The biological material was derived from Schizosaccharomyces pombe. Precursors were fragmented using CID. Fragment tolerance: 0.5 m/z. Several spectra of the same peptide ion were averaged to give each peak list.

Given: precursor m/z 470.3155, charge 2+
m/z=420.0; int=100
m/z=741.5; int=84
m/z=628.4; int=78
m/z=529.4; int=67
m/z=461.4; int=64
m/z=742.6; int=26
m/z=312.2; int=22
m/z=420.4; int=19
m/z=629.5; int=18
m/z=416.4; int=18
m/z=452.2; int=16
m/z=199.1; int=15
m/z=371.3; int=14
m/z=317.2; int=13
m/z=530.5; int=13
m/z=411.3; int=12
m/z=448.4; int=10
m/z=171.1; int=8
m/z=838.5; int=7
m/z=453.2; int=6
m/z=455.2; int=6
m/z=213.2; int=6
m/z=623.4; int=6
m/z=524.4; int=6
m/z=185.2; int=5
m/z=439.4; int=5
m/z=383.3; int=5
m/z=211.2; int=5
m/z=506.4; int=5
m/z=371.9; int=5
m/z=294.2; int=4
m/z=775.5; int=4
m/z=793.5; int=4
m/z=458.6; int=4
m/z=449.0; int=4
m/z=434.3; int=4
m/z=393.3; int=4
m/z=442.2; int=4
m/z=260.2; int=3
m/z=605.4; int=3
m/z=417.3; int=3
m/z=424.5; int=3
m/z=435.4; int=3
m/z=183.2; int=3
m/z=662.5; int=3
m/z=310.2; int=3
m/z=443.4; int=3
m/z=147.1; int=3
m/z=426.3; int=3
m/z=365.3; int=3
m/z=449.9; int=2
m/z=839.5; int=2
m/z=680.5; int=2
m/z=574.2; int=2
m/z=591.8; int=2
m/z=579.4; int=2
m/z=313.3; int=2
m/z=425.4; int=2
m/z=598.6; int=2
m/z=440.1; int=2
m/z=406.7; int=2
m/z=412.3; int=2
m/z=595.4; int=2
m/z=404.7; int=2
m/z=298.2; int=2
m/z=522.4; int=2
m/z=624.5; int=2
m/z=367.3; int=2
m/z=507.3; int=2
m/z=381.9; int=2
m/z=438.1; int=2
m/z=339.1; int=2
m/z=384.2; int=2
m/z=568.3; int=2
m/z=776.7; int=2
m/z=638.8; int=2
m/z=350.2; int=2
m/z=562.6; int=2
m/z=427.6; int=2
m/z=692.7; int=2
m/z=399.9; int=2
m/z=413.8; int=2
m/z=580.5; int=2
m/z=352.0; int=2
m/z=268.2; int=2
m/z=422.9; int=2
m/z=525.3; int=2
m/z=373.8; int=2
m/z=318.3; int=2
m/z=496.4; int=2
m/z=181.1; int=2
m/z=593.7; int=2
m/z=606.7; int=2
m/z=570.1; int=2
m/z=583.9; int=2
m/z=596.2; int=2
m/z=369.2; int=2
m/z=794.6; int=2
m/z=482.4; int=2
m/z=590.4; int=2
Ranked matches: {"TPIVLVGLK": "almost certain, 99%"}
Formula: C45H82N10O11
Monoisotopic mass: 938.6165 Da
Explained intensity: 76%
Backbone bonds with an ion: 8 of 8
Protein match: GTP-binding protein rho4 (rho4, Q874R1)
Protein positions: 121-129
Species: Schizosaccharomyces pombe
Ion assignments: 147.1 (y1), 171.1 (a2), 199.1 (b2), 260.2 (y2), 294.2 (b3-18), 312.2 (b3), 317.2 (y3), 371.3 (y7^2+), 383.3 (a4), 393.3 (b4-18), 411.3 (b4), 412.3 (b4 isotope), 416.4 (y4), 417.3 (y4 isotope), 420.0 (y8^2+), 461.4 (p-18^2+), 506.4 (b5-18), 507.3 (b5-18 isotope), 524.4 (b5), 525.3 (b5 isotope), 529.4 (y5), 530.5 (y5 isotope), 595.4 (a6), 605.4 (b6-18), 623.4 (b6), 624.5 (b6 isotope), 628.4 (y6), 629.5 (y6 isotope), 662.5 (b7-18), 680.5 (b7), 741.5 (y7), 742.6 (y7 isotope), 775.5 (b8-18), 793.5 (b8), 794.6 (b8 isotope), 838.5 (y8), 839.5 (y8 isotope)